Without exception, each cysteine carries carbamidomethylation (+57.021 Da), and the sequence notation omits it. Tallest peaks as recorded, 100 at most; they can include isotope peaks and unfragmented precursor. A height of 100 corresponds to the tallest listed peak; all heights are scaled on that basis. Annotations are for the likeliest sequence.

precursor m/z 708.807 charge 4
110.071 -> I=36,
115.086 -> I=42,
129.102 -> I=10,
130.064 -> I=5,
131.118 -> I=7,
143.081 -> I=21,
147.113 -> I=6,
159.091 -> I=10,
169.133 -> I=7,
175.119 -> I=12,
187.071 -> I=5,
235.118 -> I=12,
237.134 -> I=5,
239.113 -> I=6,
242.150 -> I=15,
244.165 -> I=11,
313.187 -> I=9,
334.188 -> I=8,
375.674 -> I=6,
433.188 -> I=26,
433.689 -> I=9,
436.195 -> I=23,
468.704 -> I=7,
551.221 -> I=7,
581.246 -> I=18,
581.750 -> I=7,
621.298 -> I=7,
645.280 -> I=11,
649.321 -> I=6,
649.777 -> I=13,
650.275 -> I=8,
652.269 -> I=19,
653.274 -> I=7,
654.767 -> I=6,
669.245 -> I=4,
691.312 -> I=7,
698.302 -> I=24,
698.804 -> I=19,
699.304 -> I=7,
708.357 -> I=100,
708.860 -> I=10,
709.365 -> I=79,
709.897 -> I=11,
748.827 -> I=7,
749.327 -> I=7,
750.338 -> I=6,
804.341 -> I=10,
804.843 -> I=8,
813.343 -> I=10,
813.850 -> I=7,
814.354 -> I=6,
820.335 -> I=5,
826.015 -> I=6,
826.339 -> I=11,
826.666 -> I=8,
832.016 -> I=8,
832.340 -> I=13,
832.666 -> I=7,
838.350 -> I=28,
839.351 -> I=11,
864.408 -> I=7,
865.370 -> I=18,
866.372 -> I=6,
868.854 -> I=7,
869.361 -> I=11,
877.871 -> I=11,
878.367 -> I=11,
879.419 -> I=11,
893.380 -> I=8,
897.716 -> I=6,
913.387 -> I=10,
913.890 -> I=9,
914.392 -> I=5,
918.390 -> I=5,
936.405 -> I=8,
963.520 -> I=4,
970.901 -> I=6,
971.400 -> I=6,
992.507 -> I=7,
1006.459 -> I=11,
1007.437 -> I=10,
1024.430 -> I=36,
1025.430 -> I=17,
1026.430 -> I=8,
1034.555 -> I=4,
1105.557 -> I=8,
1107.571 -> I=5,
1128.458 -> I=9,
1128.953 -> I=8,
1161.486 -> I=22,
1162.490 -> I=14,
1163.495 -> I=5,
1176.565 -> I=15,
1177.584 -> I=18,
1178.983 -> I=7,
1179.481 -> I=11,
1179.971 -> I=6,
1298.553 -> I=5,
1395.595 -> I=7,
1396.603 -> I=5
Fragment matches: y1+ (175.119), y3+ (436.195), y4+ (551.221), y5+ (652.269), y6+ (838.350), y7+ (1024.430), y8+ (1161.486), y8++ (581.246), y9+ (1298.553), y9++ (649.777), y10+ (1395.595), y10++ (698.302), y11++ (748.827), y12++ (813.343), y13++ (877.871), y14++ (913.387), y15++ (970.901), y18++ (1128.458), y19++ (1178.983), y20+++ (832.016), b2+ (143.081), b10+ (1007.437), y6-H2O+ (820.335), y12-H2O++ (804.341), y13-NH3++ (869.361), a2+ (115.086), internal GE (187.071), internal PH (235.118), internal VH (237.134), internal HT (239.113), internal PVH (334.188), internal PVHTGE (621.298), immonium H (110.071), immonium W (159.091), y8++ isotope (581.750), y9++ isotope (650.275), y5+ isotope (653.274), y10++ isotope (698.804), y10++ 2nd isotope (699.304), y11++ isotope (749.327), y12-H2O++ isotope (804.843), y12++ isotope (813.850), y12++ 2nd isotope (814.354), y6+ isotope (839.351), y13++ isotope (878.367), y14++ isotope (913.890), y14++ 2nd isotope (914.392), y15++ isotope (971.400), y7+ isotope (1025.430), y7+ 2nd isotope (1026.430), y18++ isotope (1128.953), y8+ isotope (1162.490), y8+ 2nd isotope (1163.495), y19++ isotope (1179.481), y10+ isotope (1396.603)
Proposed sequence: AAPVHTGEEDAEETPHHWWTDTCR
Est. probability: 99%
Modifications: only the fixed ones
Calculated mass: 2831.1994 Da
Bond coverage: 18 of 23
Source protein: Processing of 1, ribonuclease P/MRP family, (S. cerevisiae) (Pop1, Q8K205)
Position in protein: 449-472
Taxon: Mus musculus
Neutral mass: 2831.199 Da

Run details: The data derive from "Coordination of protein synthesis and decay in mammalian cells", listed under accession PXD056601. Sample organism: Mus musculus. Enzyme: trypsin. How were the spectra acquired? On Orbitrap Exploris 480, using HCD.